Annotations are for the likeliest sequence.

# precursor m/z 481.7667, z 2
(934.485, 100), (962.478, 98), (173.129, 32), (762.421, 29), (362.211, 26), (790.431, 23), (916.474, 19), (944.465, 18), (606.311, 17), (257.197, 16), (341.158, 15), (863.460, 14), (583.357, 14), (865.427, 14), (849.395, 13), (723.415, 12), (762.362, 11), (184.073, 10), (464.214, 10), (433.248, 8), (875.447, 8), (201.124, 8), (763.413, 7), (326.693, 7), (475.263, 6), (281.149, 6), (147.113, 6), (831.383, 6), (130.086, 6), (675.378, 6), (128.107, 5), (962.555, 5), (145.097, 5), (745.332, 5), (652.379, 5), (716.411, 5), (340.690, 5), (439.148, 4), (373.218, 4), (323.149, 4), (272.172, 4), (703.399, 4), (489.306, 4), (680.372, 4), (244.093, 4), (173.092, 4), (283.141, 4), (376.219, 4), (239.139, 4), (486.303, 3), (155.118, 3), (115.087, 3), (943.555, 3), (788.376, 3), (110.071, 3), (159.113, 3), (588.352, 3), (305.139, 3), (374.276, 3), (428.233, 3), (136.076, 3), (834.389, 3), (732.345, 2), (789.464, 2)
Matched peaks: 475.263 = y4+, 588.352 = y5+ +I, 675.378 = y6+ +S, 762.421 = y7+ +S, 863.460 = y8+ +T, 201.124 = b2+ +VT, 173.129 = a2+
Interpretation: VTSSINVSR (90%)
PTMs: none | Mass error: -0.4 ppm | Explained intensity: 14% | Bonds covered: 5 of 8 | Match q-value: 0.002 | From protein: Leucine-rich repeat-containing protein 70 (LRRC70, Q7Z2Q7) | Taxon: Homo sapiens | Observed mass: 961.519 Da | Order not shown by the fragments: N6-R9

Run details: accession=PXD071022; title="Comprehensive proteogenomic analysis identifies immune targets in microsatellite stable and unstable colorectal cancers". Sample source (organism): Homo sapiens. No enzymatic digestion preceded the measurement of these peptides. The spectra were recorded on Orbitrap Ascend.